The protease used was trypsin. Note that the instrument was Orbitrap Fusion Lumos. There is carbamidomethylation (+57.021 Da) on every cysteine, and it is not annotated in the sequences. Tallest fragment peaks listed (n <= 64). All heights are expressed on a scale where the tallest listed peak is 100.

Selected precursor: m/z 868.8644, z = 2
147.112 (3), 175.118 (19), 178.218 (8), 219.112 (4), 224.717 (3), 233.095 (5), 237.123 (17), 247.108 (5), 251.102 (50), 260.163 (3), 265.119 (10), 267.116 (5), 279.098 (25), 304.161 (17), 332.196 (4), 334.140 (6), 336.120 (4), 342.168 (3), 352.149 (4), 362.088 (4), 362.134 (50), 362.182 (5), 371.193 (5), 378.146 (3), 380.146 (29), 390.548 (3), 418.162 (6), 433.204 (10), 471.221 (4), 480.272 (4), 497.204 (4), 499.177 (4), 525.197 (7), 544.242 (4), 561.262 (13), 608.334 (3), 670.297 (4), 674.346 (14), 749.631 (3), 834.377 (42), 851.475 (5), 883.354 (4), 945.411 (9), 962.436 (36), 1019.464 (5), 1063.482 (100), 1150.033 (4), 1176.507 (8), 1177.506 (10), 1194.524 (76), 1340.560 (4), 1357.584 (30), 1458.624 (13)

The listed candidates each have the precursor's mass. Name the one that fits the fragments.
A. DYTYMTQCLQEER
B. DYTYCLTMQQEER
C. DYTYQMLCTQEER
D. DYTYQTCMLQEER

Candidate A: DYTYMTQCLQEER.

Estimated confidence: 0.99
Peaks accounted for: 175.118 [y1], 304.161 [y2], 433.204 [y3], 561.262 [y4], 674.346 [y5], 834.377 [y6], 962.436 [y7], 1063.482 [y8], 1194.524 [y9], 1357.584 [y10], 1458.624 [y11], 279.098 [b2], 380.146 [b3], 945.411 [y7-NH3], 1176.507 [y9-H2O], 1177.506 [y9-NH3], 1340.560 [y10-NH3], 670.297 [y10-H2O²⁺], 362.134 [b3-H2O], 525.197 [b4-H2O], 251.102 [a2], 352.149 [a3], 233.095 [int MT], 237.123 [int YT-CO], 247.108 [int YT-H2O], 265.119 [int YT], 371.193 [int LQE], 497.204 [int TYMT]